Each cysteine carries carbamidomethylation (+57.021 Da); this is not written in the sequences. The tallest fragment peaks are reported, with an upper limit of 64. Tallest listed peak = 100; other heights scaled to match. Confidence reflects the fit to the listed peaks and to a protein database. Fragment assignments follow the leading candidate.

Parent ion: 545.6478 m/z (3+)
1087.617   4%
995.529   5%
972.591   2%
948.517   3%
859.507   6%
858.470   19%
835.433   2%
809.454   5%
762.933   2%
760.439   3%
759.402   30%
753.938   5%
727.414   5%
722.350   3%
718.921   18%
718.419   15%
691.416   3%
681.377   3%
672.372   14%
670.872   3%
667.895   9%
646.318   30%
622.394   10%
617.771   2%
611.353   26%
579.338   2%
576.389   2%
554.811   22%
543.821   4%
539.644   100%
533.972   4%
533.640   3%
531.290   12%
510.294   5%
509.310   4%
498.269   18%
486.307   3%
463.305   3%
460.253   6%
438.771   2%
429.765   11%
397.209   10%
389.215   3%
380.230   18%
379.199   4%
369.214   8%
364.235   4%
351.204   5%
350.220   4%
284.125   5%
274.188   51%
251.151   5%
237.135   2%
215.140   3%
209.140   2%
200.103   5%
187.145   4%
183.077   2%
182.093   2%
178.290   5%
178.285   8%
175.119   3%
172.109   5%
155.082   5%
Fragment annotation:
- 175.12: y1 +R
- 274.19: y2 +V
- 389.22: y3 +D
- 460.25: y4 +A
- 531.29: y5 +A
- 646.32: y6 +D
- 759.40: y7 +I
- 858.47: y8 +V
- 995.53: y9 +H
- 498.27: y9²⁺
- 554.81: y10²⁺ +L
- 611.35: y11²⁺ +L
- 667.90: y12²⁺ +L
- 718.42: y13²⁺ +T
- 753.94: y14²⁺ +A
- 200.10: b2 +QA
- 438.77: b8²⁺
- 681.38: b13²⁺
- 182.09: b2-H2O
- 183.08: b2-NH3
- 284.13: b3-NH3
- 397.21: b4-NH3
- 509.31: b5-H2O
- 510.29: b5-NH3
- 622.39: b6-H2O
- 760.44: b7-NH3
- 380.23: b7-H2O²⁺
- 859.51: b8-NH3
- 429.77: b8-H2O²⁺
- 972.59: b9-NH3
- 486.31: b9-H2O²⁺
- 1087.62: b10-NH3
- 543.82: b10-H2O²⁺
- 579.34: b11-H2O²⁺
- 672.37: b13-H2O²⁺
- 172.11: a2
- 539.64: p-H2O³⁺
- 187.15: internal-TL-CO
- 209.14: internal-HV-CO
- 215.14: internal-TL
- 237.14: internal-HV
- 251.15: internal-LH
- 350.22: internal-LHV
- 364.24: internal-LLH
- 463.31: internal-LLHV
- 718.92: y13²⁺ iso1
Leading candidate: QATLLLHVIDAADVR (very strong, 99%)
Modifications: none | Chemical formula: C72H123N21O22 | Calculated mass: 1633.9152 Da | Error: +3.9 ppm | Explained intensity: 88% | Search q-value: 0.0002 | Source protein: GTPase HflX (hflX, P25519) | Protein's organism: Escherichia coli

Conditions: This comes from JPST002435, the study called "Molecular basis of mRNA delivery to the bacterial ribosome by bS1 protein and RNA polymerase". The biological material was derived from Escherichia coli. Proteins were proteolysed with trypsin. Peptides were fragmented with HCD and the spectra were recorded on Orbitrap Fusion Lumos.